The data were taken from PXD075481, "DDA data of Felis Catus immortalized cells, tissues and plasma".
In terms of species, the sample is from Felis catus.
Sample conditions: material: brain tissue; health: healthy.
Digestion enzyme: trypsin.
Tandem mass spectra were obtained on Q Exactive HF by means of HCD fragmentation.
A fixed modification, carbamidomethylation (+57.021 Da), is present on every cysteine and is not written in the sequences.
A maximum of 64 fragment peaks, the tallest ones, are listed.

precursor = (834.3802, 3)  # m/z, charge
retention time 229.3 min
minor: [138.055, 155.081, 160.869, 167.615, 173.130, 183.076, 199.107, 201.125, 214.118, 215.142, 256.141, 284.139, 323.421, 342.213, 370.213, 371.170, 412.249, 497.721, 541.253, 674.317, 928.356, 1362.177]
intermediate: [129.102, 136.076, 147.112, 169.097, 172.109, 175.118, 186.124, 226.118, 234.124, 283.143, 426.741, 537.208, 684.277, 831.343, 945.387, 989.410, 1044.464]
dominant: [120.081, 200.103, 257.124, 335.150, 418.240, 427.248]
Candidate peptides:
1. AQGLPWSCTIEDVVNFFSDCR (confidence 99%)
Mods: only the fixed ones | Chemical formula: C109H161N29O35S2 | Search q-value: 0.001 | Observed mass: 2500.119 Da
Peaks accounted for: 335.15: y2+; 257.12: b3+; 120.08: imm F; 200.10: b2+; 945.39: y7+; 684.28: y5+; 186.12: internal-VN-CO; 175.12: y1+; 537.21: y4+; 831.34: y6+; 1044.46: y8+; 172.11: a2+; 370.21: b4+; 284.14: internal-PW; 183.08: b2-NH3+; 214.12: internal-VN; 342.21: a4+; 928.36: y7-NH3+; 371.17: internal-PWS